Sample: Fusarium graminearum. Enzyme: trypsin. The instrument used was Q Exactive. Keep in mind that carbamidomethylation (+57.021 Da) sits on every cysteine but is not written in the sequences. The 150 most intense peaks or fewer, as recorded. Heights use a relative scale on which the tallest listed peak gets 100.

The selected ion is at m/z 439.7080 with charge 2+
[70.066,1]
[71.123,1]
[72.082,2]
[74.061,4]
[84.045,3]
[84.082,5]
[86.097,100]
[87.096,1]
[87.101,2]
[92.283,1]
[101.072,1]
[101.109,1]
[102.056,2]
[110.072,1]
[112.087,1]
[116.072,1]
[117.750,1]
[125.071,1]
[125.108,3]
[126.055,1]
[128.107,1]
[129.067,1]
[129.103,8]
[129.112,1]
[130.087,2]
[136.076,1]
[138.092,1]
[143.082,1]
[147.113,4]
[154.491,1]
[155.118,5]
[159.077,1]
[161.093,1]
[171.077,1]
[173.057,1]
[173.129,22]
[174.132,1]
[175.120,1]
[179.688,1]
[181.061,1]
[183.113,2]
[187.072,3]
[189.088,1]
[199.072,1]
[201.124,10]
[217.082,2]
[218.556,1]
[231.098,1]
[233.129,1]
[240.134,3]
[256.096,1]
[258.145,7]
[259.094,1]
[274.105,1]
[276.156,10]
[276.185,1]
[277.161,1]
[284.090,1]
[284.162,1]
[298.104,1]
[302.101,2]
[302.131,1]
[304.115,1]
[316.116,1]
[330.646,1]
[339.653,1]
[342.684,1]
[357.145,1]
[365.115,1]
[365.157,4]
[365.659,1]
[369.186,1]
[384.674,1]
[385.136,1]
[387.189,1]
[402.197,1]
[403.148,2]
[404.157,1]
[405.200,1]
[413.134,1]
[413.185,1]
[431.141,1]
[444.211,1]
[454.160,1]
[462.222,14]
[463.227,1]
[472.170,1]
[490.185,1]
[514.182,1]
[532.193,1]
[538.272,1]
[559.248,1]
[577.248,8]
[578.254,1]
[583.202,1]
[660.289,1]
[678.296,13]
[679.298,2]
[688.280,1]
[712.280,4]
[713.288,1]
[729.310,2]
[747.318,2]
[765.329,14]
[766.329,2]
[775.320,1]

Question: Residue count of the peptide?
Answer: A total of 8 residues.

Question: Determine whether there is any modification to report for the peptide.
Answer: None to report.

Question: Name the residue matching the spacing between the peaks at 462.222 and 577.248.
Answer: Subtraction gives 115.026, which matches the residue mass of aspartate (D) (115.027).

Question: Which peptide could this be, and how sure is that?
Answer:
1. LSTDGEEK (99%)

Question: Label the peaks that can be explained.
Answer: 74.061 (Imm-T) | 84.045 (Imm-E-H2O) | 84.082 (Imm-K-NH3) | 86.097 (Imm-L/I) | 87.101 (Imm-L/I iso1) | 101.109 (Imm-K) | 102.056 (Imm-E) | 129.103 (y1-H2O) | 130.087 (y1-NH3) | 147.113 (y1) | 159.077 (GE-CO internal) | 161.093 (ST-CO internal) | 171.077 (ST-H2O internal) | 173.057 (DG internal) | 173.129 (a2) | 174.132 (a2 iso1) | 183.113 (b2-H2O) | 187.072 (GE internal) | 189.088 (ST internal) | 199.072 (TD-H2O internal) | 201.124 (b2) | 217.082 (TD internal) | 231.098 (EE-CO internal) | 258.145 (y2-H2O) | 259.094 (EE internal) | 274.105 (TDG internal) | 276.156 (y2) | 277.161 (y2 iso1) | 284.090 (DGE-H2O internal) | 284.162 (b3-H2O) | 298.104 (GEE-H2O internal) | 302.101 (DGE internal) | 304.115 (STD internal) | 316.116 (GEE internal) | 330.646 (y6-H2O++) | 339.653 (y6++) | 387.189 (y3-H2O) | 403.148 (TDGE internal) | 405.200 (y3) | 431.141 (DGEE internal) | 444.211 (y4-H2O) | 462.222 (y4) | 463.227 (y4 iso1) | 577.248 (y5) | 578.254 (y5 iso1) | 660.289 (y6-H2O) | 678.296 (y6) | 679.298 (y6 iso1) | 747.318 (y7-H2O) | 765.329 (y7) | 766.329 (y7 iso1)